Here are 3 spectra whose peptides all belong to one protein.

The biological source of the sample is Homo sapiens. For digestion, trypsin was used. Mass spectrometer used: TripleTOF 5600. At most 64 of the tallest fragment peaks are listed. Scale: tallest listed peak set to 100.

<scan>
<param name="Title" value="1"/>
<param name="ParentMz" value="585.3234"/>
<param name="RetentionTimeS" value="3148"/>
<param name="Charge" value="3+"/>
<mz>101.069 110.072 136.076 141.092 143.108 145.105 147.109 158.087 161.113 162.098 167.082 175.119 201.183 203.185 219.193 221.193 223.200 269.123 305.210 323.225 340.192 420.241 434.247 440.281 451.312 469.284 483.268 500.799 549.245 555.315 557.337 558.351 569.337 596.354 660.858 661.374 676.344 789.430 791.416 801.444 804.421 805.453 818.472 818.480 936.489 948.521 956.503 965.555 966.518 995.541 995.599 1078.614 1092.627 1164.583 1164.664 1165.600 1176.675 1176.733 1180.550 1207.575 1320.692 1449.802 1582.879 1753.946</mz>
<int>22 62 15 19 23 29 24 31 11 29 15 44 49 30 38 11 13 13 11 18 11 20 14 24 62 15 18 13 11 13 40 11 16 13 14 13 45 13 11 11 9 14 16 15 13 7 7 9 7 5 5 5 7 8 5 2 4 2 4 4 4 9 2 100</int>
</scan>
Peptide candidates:
  [iTRAQ8plex]-ERVEFILEQMR - confident, 99%
Fragment annotation: 175.119 y1, 305.210 cleaved tag, 434.247 b1, 483.268 b5(2+), 596.354 b7(2+), 660.858 y10(2+), 676.344 y5, 789.430 y6, 801.444 b4-NH3, 818.472 b4, 936.489 y7, 948.521 b5-NH3, 1078.614 b6, 1320.692 y10, 1753.946 precursor

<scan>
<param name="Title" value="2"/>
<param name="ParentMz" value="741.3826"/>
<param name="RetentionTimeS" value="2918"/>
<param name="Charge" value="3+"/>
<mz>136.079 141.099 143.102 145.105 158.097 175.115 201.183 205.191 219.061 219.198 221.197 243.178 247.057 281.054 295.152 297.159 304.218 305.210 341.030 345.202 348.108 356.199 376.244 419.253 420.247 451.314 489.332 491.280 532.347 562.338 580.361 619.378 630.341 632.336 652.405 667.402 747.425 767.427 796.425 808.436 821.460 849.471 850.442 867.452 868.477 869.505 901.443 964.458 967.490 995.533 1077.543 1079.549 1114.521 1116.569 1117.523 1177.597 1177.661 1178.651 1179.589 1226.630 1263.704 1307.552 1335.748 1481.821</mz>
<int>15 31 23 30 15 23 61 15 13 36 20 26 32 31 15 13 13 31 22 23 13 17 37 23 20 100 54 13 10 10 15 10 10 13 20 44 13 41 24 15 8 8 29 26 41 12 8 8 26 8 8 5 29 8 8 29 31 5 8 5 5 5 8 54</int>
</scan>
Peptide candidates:
  [iTRAQ8plex]-AIYDTPC[Methylthio]IQAESEK[iTRAQ8plex] - confident, 99%
Fragment annotation: 376.244 b1, 451.314 y1, 489.332 b2, 580.361 y2, 652.405 b3, 667.402 y3, 767.427 b4, 796.425 y4, 849.471 y5-H2O, 850.442 y5-NH3, 868.477 b5, 995.533 y6, 1114.521 b7

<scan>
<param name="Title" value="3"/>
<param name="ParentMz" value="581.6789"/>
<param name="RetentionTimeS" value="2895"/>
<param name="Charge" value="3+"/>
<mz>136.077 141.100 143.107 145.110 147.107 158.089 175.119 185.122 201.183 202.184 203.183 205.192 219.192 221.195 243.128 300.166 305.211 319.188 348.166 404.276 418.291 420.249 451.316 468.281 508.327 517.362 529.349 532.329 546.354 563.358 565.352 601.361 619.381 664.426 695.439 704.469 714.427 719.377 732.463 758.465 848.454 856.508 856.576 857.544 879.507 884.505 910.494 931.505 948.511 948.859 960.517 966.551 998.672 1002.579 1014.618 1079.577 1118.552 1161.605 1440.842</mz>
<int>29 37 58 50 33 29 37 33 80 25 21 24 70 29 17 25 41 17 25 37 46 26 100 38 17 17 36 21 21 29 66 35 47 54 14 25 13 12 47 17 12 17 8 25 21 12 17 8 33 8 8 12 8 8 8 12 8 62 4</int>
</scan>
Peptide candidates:
  [iTRAQ8plex]-LNSLM[Oxidation]SLVNK[iTRAQ8plex] - confident, 99%
Fragment annotation: 305.211 cleaved tag, 418.291 b1, 451.316 y1, 532.329 b2, 565.352 y2, 601.361 b3-H2O, 619.381 b3, 664.426 y3, 714.427 b4-H2O, 732.463 b4, 879.507 b5, 948.511 b6-H2O

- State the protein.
  26S proteasome non-ATPase regulatory subunit 12 (PSMD12, O00232).

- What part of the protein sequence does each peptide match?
  ERVEFILEQMR (181-191), AIYDTPCIQAESEK (249-262), LNSLMSLVNK (432-441).

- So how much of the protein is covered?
  The coverage comes to 35 of 456 residues, or 8%.